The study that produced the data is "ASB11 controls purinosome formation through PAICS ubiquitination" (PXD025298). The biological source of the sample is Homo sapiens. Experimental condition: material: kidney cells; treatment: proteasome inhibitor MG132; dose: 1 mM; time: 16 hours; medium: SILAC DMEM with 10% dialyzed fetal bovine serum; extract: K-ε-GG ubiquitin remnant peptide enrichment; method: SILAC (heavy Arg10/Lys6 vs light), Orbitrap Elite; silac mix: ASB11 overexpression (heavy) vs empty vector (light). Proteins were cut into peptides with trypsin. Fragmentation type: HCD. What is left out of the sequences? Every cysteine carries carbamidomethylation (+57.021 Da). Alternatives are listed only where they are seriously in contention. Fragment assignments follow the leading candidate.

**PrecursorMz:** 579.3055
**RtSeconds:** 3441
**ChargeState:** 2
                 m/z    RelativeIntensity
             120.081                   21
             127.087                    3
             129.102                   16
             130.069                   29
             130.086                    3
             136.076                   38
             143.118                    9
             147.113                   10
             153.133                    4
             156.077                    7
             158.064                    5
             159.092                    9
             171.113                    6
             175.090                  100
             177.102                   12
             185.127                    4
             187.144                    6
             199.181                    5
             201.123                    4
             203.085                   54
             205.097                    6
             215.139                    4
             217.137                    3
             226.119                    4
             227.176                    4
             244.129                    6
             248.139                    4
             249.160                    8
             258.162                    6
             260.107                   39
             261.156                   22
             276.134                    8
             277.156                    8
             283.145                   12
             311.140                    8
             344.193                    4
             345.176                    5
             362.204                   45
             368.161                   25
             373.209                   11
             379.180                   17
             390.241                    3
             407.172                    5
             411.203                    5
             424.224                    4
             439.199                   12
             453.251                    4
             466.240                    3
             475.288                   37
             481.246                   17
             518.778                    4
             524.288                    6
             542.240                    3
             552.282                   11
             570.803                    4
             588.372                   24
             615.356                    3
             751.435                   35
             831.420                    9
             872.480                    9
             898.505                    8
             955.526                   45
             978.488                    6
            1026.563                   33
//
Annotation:
  147.11 y1 +K
  261.16 y2 +N
  362.20 y3 +T
  475.29 y4 +I
  588.37 y5 +I
  751.44 y6 +Y
  898.51 y7 +F
  955.53 y8 +G
  1026.56 y9 +A
  203.09 b2 +MA
  260.11 b3 +G
  407.17 b4 +F
  129.10 y1-18
  130.09 y1-17
  244.13 y2-17
  344.19 y3-18
  345.18 y3-17
  175.09 a2
  379.18 a4
  177.10 GF-28 internal
  187.14 IT-28 internal
  199.18 II-28 internal
  205.10 GF internal
  215.14 IT internal
  227.18 II internal
  249.16 YI-28 internal
  276.13 AGF internal
  277.16 YI internal
  283.15 FY-28 internal
  311.14 FY internal
  368.16 GFY internal
  390.24 YII internal
  424.22 FYI internal
  439.20 AGFY internal
  481.25 GFYI internal
  120.08 immonium F
  136.08 immonium Y
Candidate: MAGFYIITNK - secure, 99%
PTMs: none
Elemental formula: C54H84N12O14S
Calculated mass: 1156.5951 Da
Precursor error: +1.2 ppm
Explained intensity: 80%
Backbone bonds with an ion: 9 of 9
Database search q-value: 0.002
Protein: Structural maintenance of chromosomes protein 4 (SMC4, Q9NTJ3)
Protein positions: 1136-1145
Peptide ends: one end was not made by the enzyme
Stretches of unproven order: none